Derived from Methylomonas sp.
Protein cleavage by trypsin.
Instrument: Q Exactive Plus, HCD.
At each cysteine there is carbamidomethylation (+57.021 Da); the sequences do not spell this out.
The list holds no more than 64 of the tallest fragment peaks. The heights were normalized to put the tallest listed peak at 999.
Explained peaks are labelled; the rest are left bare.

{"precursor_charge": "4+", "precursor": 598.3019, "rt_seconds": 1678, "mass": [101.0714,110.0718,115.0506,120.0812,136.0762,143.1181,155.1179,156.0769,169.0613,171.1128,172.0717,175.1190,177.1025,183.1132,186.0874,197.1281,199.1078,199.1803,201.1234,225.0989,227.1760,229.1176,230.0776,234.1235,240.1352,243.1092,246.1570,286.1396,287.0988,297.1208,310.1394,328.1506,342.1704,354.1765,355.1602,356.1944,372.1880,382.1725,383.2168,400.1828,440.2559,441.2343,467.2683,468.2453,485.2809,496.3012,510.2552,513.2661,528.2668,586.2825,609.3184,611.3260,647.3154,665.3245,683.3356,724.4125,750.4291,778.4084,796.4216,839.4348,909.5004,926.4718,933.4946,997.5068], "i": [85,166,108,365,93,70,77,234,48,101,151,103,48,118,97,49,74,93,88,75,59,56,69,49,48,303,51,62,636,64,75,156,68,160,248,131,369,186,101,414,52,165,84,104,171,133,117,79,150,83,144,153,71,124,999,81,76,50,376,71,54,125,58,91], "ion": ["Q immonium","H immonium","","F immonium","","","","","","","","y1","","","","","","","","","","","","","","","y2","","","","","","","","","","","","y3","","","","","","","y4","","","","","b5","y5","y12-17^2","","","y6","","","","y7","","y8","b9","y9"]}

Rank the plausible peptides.
VMIHQPLGGFQGQASDIDIHAR [90%]

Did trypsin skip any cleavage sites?
No, none.

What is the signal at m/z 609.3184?
m/z 609.3184 corresponds to b5, i.e. the first 5 residues (VMIHQ), charge 1+.

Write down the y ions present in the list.
y1, y2, y3, y4, y5, y6, y7, y8 and y9.